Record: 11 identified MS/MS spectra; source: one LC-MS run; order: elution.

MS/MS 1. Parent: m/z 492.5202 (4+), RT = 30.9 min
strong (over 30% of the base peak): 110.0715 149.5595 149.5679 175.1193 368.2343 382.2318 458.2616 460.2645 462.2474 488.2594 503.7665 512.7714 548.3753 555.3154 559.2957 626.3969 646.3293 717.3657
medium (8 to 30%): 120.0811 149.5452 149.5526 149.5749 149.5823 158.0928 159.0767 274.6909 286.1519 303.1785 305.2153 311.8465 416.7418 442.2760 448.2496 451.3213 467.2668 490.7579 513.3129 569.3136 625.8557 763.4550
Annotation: 503.77 = b6-18(2+); 488.26 = y4; 626.40 = b3; 110.07 = H immonium; 382.23 = b4(2+); 512.77 = b6(2+); 646.33 = y6; 462.25 = b5(2+); 175.12 = y1; 559.30 = y5; 717.37 = y7; 569.31 = b7(2+); 513.31 = b2; 442.28 = b1; 159.08 = int AS; 625.86 = b8(2+); 305.22 = tag ion; 303.18 = y2; 158.09 = y1-17; 286.15 = y2-17; 763.46 = b4
Ranking:
  [TMTpro]-HALHC[Carbamidomethyl]TILASAGQQR (prob. 0.99)

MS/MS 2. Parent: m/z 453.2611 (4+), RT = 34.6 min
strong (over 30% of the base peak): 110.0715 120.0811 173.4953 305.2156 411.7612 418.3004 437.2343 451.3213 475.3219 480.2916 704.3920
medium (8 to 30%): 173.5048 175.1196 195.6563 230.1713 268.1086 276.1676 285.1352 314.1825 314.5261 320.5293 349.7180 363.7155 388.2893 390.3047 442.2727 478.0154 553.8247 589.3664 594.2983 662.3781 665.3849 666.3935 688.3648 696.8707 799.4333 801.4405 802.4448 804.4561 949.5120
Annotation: 120.08 = F immonium; 110.07 = H immonium; 704.39 = b4; 305.22 = tag ion; 418.30 = b1; 411.76 = y4(2+); 475.32 = b2; 480.29 = y5(2+); 175.12 = y1; 589.37 = b3; 320.53 = y5(3+); 553.82 = y6(2+); 390.30 = a1; 696.87 = y9(2+); 285.14 = int FH; 688.36 = y9-17(2+)
Ranking:
  [TMTpro]-LGNDFHTNK[TMTpro]R (prob. 0.99)

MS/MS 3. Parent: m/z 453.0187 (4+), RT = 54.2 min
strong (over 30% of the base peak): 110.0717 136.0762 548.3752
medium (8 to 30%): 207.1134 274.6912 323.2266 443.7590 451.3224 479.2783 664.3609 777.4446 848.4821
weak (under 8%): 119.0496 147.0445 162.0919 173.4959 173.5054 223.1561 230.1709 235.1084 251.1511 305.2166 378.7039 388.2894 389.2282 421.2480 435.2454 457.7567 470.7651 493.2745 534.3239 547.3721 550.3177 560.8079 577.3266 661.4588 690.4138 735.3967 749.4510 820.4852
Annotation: 136.08 = Y immonium; 548.38 = y2; 110.07 = H immonium; 451.32 = y1; 274.69 = y2(2+); 251.15 = int LH; 223.16 = int LH-28; 661.46 = y3; 305.22 = tag ion
Ranking:
  [TMTpro]-YASSANLHLPK[TMTpro] (prob. 0.90)

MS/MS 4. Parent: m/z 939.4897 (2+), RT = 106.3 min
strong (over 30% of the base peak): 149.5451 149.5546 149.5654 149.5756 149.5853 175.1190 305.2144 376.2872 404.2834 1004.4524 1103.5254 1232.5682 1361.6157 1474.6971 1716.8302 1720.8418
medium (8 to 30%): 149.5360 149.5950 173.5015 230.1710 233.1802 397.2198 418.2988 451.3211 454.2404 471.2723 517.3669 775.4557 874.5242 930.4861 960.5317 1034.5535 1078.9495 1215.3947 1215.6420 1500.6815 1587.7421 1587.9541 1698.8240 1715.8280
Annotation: 1474.70 = y14; 1232.57 = y12; 404.28 = b1; 1361.62 = y13; 1103.53 = y11; 305.21 = tag ion; 175.12 = y1; 1004.45 = y10; 376.29 = a1; 775.46 = b4; 517.37 = b2; 874.52 = b5; 397.22 = y4-17; 930.49 = precursor-18(2+); 1034.55 = b6; 454.24 = y5-17; 471.27 = y5
Ranking:
  [TMTpro]-VLEEVC[Carbamidomethyl]ASSQGPAAR (prob. 0.99)

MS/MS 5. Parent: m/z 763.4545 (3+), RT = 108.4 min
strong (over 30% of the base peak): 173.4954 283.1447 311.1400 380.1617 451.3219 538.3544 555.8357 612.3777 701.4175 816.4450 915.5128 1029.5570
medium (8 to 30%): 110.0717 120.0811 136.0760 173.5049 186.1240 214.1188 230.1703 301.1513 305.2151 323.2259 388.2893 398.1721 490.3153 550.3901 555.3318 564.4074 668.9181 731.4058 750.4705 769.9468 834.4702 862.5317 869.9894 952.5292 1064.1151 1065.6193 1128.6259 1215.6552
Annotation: 451.32 = y1; 555.84 = b4(2+); 612.38 = b5(2+); 305.22 = tag ion; 952.53 = y6; 750.47 = y4; 1065.62 = y7; 769.95 = b8(2+); 834.47 = b9(2+); 869.99 = b10(2+); 490.32 = b3(2+); 668.92 = b6(2+); 550.39 = y2
Ranking:
  [TMTpro]-K[TMTpro]QNMILSDEAVK[TMTpro] (prob. 0.99)

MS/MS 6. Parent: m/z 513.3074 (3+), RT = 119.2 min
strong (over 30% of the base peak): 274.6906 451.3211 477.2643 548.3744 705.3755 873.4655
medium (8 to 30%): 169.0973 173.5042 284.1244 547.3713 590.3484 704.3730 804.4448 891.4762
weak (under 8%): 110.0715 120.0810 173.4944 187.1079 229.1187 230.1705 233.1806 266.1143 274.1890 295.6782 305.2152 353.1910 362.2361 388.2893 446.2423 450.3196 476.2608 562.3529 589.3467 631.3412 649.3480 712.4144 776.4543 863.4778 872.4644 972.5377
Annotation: 548.37 = y2; 705.38 = b4; 873.47 = b6-18; 477.26 = b2; 274.69 = y2(2+); 451.32 = y1; 590.35 = b3; 891.48 = b6; 804.44 = b5; 169.10 = int VS-18; 187.11 = int VS; 305.22 = tag ion; 362.24 = b1; 562.35 = a3; 972.54 = b7-18; 863.48 = a6; 776.45 = a5; 229.12 = int DI
Ranking:
  [TMTpro]-GDIDVSVPK[TMTpro] (prob. 0.99)

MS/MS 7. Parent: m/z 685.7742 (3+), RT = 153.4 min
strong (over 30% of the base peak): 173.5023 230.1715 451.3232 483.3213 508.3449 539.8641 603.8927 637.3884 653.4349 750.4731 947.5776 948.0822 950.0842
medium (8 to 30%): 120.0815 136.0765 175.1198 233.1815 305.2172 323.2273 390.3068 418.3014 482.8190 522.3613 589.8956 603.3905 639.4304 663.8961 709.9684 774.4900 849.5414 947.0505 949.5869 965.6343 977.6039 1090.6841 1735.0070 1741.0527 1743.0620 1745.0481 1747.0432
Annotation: 603.89 = b5(2+); 483.32 = b3(2+); 508.34 = y2; 451.32 = y1; 750.47 = y4; 637.39 = y3; 539.86 = b4(2+); 418.30 = b1; 305.22 = tag ion; 849.54 = y5; 1090.68 = y7; 774.49 = b8(2+); 965.63 = b3; 709.97 = b7(2+); 977.60 = y6; 390.31 = a1
Ranking:
  [TMTpro]-LK[TMTpro]DIQVLEGK[TMTpro] (prob. 0.99)

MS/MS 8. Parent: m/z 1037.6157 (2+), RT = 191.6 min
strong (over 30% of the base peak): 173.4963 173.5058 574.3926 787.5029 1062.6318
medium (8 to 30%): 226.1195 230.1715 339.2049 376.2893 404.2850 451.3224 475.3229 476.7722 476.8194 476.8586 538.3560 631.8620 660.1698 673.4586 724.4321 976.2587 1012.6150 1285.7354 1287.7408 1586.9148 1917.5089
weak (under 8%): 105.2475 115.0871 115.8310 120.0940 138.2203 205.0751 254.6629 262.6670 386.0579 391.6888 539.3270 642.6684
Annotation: 1062.63 = y6; 574.39 = b3; 787.50 = b5; 404.29 = b1; 475.32 = b2; 451.32 = y1; 673.46 = b4; 1287.74 = y8; 538.36 = y2; 376.29 = a1; 724.43 = y3; 1012.62 = b7; 226.12 = int PQ; 339.20 = int PQL
Ranking:
  [TMTpro]-VAVVNPQPQLWSK[TMTpro] (prob. 0.99)

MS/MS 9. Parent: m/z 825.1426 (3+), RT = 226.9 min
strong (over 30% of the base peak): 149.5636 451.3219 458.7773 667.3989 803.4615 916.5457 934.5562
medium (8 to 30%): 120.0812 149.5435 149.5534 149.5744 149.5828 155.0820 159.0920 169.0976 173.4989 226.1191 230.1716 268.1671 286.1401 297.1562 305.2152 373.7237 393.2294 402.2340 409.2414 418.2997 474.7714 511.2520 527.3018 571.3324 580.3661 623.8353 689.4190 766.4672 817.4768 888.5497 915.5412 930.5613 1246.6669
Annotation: 451.32 = y1; 667.40 = y3; 226.12 = int APG; 817.48 = b5; 418.30 = b1; 1246.67 = y10; 580.37 = y2; 305.22 = tag ion; 623.84 = y10(2+); 930.56 = b6; 474.77 = y6(2+)
Ranking:
  [TMTpro]-LQAEALLLAPGSGPPSSEK[TMTpro] (prob. 0.90)

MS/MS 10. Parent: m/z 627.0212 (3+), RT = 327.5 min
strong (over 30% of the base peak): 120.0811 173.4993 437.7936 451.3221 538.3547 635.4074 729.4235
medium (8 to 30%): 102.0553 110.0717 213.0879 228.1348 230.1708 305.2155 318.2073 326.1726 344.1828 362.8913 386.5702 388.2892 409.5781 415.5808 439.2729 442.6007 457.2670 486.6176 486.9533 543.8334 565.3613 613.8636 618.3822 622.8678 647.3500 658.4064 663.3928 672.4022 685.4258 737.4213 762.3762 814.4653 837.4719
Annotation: 120.08 = F immonium; 538.35 = y2; 451.32 = y1; 635.41 = y3; 344.18 = b3; 326.17 = b3-18; 618.38 = y3-17; 213.09 = b2-18; 228.13 = int LN; 305.22 = tag ion; 457.27 = b4; 318.21 = y3(2+); 102.06 = a1
Ranking:
  [Acetyl]-STILLNLDFGQPSK[TMTpro] (prob. 0.90)

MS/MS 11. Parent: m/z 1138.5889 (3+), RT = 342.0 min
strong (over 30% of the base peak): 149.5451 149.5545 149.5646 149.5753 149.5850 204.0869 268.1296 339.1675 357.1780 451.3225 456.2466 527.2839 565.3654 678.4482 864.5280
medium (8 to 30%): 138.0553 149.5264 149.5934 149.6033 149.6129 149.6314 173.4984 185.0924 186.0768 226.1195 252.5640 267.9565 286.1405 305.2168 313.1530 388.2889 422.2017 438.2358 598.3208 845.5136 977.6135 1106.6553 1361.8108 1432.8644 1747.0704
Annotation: 357.18 = b4; 339.17 = b4-18; 456.25 = b5; 527.28 = b6; 565.37 = y2; 268.13 = b3-18; 678.45 = y3; 864.53 = y4; 451.32 = y1; 977.61 = y5; 598.32 = b7; 1432.86 = y10; 226.12 = int PAG; 1106.66 = y6; 286.14 = b3; 185.09 = b2; 305.22 = tag ion; 1361.81 = y9; 313.15 = int GSPA; 438.24 = b5-18
Ranking:
  [Acetyl]-AATAVAAGTGSPAGTESAEGGPGAAAALELWLNK[TMTpro] (prob. 0.90)

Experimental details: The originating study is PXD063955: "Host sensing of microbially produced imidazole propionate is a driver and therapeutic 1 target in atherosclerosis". organism=Mus musculus. Cleavage enzyme: trypsin. The measurements used Orbitrap Fusion as the mass spectrometer and HCD for fragmentation.